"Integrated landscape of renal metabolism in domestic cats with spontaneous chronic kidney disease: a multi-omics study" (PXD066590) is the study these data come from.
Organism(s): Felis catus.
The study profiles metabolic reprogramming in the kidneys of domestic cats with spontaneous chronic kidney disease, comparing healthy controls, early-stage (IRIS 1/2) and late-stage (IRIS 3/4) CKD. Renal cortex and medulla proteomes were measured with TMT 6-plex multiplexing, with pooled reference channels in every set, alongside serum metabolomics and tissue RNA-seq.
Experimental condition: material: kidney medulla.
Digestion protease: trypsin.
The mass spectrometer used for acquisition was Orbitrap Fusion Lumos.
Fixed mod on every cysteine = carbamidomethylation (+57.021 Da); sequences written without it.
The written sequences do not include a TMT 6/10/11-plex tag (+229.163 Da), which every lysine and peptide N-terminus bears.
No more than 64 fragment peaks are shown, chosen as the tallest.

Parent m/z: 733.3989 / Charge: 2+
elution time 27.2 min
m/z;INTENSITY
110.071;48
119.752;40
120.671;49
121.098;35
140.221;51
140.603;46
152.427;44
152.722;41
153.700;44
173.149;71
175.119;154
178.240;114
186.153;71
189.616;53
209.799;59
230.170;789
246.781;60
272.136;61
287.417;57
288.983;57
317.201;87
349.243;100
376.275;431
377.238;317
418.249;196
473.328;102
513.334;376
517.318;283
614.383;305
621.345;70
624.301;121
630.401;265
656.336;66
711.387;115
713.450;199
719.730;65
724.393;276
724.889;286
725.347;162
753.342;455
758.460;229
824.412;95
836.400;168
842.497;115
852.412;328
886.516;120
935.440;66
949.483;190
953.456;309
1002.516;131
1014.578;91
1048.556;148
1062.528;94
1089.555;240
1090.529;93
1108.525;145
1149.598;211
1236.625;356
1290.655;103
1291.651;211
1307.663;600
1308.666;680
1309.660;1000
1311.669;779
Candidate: FSCEVTHK, 99%
Molecular formula: C59[13C]8H106N14[15N]2O18S
Calculated mass: 1464.7801 Da
Explained intensity: 40%
Cleavages seen: 7 of 7
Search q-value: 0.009
Neutral mass: 1464.783 Da
Stretches of unproven order: none
Interpreted peaks:
230.170,tag ion
753.342,b4
376.275,y1
513.334,y2
852.412,b5
377.238,b1
953.456,b6
614.383,y3
724.889,precursor-NH3²⁺
724.393,precursor-H2O²⁺
1089.555,y7
713.450,y4
725.347,a4
1002.516,y6
624.301,b3
842.497,y5
349.243,a1
824.412,a5
935.440,b6-H2O
110.071,immonium H